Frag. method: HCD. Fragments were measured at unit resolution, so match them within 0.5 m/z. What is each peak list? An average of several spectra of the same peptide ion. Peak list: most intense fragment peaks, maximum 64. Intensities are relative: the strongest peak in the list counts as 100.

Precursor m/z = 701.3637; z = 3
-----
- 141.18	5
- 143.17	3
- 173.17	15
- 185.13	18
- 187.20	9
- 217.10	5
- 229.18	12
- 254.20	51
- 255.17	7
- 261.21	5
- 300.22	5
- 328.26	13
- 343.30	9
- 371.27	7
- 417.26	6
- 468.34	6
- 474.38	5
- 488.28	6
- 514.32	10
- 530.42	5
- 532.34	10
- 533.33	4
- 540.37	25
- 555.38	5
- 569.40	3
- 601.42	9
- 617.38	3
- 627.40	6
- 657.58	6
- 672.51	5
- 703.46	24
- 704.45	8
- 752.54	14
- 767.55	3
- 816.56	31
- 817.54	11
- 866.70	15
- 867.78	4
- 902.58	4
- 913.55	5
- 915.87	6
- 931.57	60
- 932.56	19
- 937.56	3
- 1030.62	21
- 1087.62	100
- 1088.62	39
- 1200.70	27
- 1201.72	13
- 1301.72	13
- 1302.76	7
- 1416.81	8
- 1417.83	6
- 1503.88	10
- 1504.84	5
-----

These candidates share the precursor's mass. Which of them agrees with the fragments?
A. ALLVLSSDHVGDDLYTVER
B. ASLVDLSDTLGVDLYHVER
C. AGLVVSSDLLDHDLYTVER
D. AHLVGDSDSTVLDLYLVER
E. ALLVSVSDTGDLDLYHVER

ASLVDLSDTLGVDLYHVER, labeled B.

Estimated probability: 0.99
Annotated peaks: 141.18 b2-H2O, 254.20 b3-H2O, 300.22 b6++, 343.30 a4, 371.27 b4, 468.34 b5-H2O, 540.37 y4, 703.46 y5, 704.45 y5 M+1, 752.54 y13++, 816.56 y6, 817.54 y6 M+1, 866.70 y15++, 902.58 b9, 913.55 y7-H2O, 931.57 y7, 932.56 y7 M+1, 1030.62 y8, 1087.62 y9, 1088.62 y9 M+1, 1200.70 y10, 1201.72 y10 M+1, 1301.72 y11, 1302.76 y11 M+1, 1416.81 y12, 1417.83 y12 M+1, 1503.88 y13, 1504.84 y13 M+1